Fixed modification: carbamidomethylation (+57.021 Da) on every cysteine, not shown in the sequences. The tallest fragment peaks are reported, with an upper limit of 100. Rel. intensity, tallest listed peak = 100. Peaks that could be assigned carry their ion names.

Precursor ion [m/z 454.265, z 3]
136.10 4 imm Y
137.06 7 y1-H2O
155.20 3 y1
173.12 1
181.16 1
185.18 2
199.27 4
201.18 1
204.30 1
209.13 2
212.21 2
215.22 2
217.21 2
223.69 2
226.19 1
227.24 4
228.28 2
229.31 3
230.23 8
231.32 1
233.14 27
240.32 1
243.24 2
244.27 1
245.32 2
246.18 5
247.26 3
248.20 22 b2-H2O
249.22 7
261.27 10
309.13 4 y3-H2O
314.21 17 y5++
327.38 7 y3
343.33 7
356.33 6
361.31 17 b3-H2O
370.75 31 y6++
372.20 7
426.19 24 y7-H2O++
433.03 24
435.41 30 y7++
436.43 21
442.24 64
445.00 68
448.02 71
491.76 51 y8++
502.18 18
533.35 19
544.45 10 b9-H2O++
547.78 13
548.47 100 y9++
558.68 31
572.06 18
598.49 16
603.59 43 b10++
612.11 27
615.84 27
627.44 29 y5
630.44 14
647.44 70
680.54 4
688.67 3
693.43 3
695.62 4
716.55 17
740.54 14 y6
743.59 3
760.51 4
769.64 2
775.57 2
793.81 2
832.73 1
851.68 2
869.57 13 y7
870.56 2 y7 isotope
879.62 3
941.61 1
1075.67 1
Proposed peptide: EK[+8.0142]IIEIYHATK[+8.0142]
Reliability: 98%
Formula: C50[13C]12H101N11[15N]4O18; Share of listed intensity explained: 39%; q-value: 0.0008; From protein: 5-methyltetrahydrofolate-homocysteine methyltransferase (metH, A0A0H3KAS5); Position in protein: 502-512; Taxon: Staphylococcus aureus; Residues the ladder does not order: E1-K2, Y7-H8, A9-T10

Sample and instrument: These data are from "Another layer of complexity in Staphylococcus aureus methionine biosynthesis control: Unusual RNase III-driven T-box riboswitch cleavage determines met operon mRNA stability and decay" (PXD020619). Organism: Staphylococcus aureus subsp. aureus str. Newman. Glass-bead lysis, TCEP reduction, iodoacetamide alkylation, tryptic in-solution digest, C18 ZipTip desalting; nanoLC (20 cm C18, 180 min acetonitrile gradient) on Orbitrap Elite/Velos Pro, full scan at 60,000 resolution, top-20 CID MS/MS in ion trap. Recorded for this sample: strain: Newman; material: cells; medium: chemically defined medium without methionine; treatment: methionine addition after methionine deprivation; dose: 10 mM methionine. Digestion enzyme: trypsin. Fragments were measured at unit resolution, so match them within 0.5 m/z.